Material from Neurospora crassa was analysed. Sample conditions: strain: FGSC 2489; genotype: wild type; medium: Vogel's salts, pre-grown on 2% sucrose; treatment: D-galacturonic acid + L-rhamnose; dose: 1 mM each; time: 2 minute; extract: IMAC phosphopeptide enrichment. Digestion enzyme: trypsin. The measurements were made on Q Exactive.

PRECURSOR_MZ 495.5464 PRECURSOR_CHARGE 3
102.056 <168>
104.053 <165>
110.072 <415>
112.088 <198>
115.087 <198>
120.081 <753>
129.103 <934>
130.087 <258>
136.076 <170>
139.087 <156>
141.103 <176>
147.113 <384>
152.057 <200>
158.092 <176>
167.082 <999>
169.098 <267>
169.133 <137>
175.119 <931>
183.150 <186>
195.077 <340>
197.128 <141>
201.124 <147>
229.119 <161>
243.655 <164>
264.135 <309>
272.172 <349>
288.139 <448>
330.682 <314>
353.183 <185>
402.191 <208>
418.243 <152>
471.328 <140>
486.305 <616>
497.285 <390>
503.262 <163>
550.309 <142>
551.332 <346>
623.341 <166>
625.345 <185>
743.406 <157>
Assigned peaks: 175.12 y1, 486.31 y4, 110.07 immonium H, 112.09 immonium R-NH3, 158.09 y1-NH3, 102.06 immonium E, 243.66 y4++
Best candidate: HRES(+79.97)T(+79.97)LDPLTR
Certainty: tentative